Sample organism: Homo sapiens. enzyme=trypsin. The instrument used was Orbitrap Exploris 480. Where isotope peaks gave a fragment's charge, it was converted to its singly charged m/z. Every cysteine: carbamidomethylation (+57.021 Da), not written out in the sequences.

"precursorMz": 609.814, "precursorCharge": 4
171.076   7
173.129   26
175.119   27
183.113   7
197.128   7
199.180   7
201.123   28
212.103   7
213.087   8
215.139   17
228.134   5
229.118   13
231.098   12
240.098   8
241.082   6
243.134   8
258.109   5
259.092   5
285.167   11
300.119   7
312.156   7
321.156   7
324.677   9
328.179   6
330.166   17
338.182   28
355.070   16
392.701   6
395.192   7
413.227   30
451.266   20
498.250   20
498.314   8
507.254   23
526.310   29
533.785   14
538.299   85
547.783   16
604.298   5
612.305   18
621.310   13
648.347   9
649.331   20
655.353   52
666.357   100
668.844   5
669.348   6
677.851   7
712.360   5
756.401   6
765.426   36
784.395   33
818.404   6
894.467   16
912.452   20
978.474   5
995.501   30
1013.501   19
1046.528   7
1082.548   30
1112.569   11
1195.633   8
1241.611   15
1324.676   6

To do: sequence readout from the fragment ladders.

The precursor ion (m/z 609.814, charge 4+) has a neutral mass of 2435.227 Da.

y ladder, read from the C-terminal end, beginning with water plus a proton (19.018):
y1 175.119: +156.101 = R
y2 338.182: +163.063 = Y
y3 451.266: +113.084 = L/I
y4 538.299: +87.033 = S
y5 666.357: +128.058 = Q
y6 765.426: +99.069 = V
y7 894.467: +129.041 = E
y9 1082.548: +188.081 = a gap that could be G + M, or S + T
y10 1195.633: +113.085 = L/I
y11 1324.676: +129.043 = E
From the final y ion to the whole peptide (MH+): 1111.56 = an unread stretch

Beginning at a proton (1.007), read the b ions from the N-terminus:
b2 285.167: +284.160 = a gap that could be Q + R
b3 413.227: +128.060 = Q
b4 526.310: +113.083 = L/I
b5 655.353: +129.043 = E
b6 784.395: +129.042 = E
b7 912.452: +128.057 = Q
b8 1013.501: +101.049 = T
b9 1112.569: +99.068 = V
b10 1241.611: +129.042 = E

These singly charged ions give only part of the sequence: <gap 284.160>QLEEQTVEL<gap 188.081>EVQSLYR. L = Leu or Ile.

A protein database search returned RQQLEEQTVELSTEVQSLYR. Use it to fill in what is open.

Gap 284.160 -> RQ (284.160)
Gap 188.081 -> ST (188.080)
Its calculated mass is 2435.229 Da, and the precursor gives 2435.227.

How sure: 99%
Peak identities: 175.119 = y1, 338.182 = y2, 451.266 = y3, 538.299 = y4, 666.357 = y5, 765.426 = y6, 894.467 = y7, 1082.548 = y9, 1195.633 = y10, 1324.676 = y11, 285.167 = b2, 413.227 = b3, 526.310 = b4, 655.353 = b5, 328.179 = b5 2+, 784.395 = b6, 392.701 = b6 2+, 912.452 = b7, 1013.501 = b8, 507.254 = b8 2+, 1112.569 = b9, 1241.611 = b10, 621.310 = b10 2+, 677.851 = b11 2+, 321.156 = y2-NH3, 648.347 = y5-H2O, 649.331 = y5-NH3, 324.677 = y5-H2O 2+, 498.250 = b8-H2O 2+, 547.783 = b9-H2O 2+, 612.305 = b10-H2O 2+, 668.844 = b11-H2O 2+, 712.360 = b12-H2O 2+, 498.314 = a4, 756.401 = a6, 173.129 = internal-TV-CO, 183.113 = internal-TV-H2O, 201.123 = internal-TV, 213.087 = internal-TE-H2O, 215.139 = internal-LE-CO, 228.134 = internal-VQ, 229.118 = internal-VE, 231.098 = internal-TE, 240.098 = internal-EQ-H2O, 241.082 = internal-EE-H2O, 243.134 = internal-LE, 258.109 = internal-EQ, 259.092 = internal-EE, 312.156 = internal-TVE-H2O, 330.166 = internal-TVE, 669.348 = b11-H2O 2+ isotope